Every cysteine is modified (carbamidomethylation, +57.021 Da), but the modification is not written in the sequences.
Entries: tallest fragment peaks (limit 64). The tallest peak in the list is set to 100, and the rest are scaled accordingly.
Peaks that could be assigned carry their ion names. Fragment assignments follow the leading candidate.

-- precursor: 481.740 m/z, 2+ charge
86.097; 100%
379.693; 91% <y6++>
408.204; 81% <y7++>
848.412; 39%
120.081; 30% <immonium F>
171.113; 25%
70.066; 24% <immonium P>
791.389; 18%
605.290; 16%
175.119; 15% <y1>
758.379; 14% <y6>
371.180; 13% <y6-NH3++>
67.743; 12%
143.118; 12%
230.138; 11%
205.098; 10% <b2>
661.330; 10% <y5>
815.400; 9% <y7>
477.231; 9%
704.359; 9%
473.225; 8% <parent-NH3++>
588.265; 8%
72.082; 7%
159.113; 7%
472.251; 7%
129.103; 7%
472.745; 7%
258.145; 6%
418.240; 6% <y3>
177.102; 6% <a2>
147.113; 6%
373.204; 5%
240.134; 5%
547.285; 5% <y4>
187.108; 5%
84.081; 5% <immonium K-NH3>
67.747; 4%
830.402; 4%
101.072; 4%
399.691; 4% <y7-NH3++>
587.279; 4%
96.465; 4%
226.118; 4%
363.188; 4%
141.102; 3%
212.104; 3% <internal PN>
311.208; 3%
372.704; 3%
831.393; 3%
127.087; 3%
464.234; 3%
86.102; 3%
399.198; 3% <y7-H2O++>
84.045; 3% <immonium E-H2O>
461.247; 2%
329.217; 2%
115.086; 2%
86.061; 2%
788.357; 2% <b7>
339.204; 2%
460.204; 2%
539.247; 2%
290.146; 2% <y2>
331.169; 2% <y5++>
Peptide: FGPNEKDR
How sure: high, 99%
Calculated mass: 961.4617 Da; Share of listed intensity explained: 47%; Bonds covered: 7 of 7; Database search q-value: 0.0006; From protein: Cle-1 (WBGene00096046, A0A2A6CIR4); Residues: 654-661
Probable second peptide in the scan: LGSVQNTDK (2+), giving y1 147.113, b2 171.113, b3 258.145, y3 363.188, y4 477.231, y5 605.290, y6 704.359, y7 791.389, y8 848.412

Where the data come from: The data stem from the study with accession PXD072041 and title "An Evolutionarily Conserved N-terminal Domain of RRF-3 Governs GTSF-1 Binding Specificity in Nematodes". The study's record names Caenorhabditis briggsae and Pristionchus pacificus. Gravid adult lysate immunoprecipitation; short SDS-PAGE run, in-gel trypsin digestion, StageTip desalting; nano-LC C18 94 min gradient on Q Exactive Plus, top 10 data-dependent acquisition, label-free quantification with MaxQuant. Sample conditions: material: whole animals (gravid adults); genotype: wild type; treatment: IgG control (rabbit IgG); time: adult; extract: immunoprecipitation. The protein sample was treated with trypsin for digestion. MS2 spectra: HCD, acquired on Q Exactive Plus.